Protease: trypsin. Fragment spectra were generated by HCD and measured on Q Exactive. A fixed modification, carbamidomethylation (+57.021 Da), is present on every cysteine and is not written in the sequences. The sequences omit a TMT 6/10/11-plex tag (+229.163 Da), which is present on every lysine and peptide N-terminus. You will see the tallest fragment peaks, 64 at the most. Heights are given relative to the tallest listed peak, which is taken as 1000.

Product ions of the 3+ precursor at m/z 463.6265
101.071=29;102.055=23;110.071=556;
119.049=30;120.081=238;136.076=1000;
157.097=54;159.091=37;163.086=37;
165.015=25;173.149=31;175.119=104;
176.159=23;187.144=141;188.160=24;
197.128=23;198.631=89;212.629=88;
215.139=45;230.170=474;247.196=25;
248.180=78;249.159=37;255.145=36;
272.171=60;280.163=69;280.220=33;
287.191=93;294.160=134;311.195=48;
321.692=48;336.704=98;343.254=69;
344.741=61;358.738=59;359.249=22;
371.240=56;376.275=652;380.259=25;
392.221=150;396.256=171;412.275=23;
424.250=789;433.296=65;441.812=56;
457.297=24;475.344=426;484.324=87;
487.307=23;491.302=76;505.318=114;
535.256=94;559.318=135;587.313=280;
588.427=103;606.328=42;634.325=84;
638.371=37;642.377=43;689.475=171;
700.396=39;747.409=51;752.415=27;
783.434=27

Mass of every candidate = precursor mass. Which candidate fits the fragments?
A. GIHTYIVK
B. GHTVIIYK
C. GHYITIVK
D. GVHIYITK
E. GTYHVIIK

(C)

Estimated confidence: 0.99
Marked peaks:
110.071	imm. H
136.076	imm. Y
187.144	int IT-CO
197.128	int IT-H2O
212.629	b2++
215.139	int IT
230.170	tag ion
287.191	b1+
294.160	b3++
359.249	y1-NH3+
376.275	y1+
392.221	b5-H2O++
396.256	a2+
424.250	b2+
475.344	y2+
559.318	a3+
587.313	b3+
588.427	y3+
689.475	y4+
700.396	b4+
783.434	b5-H2O+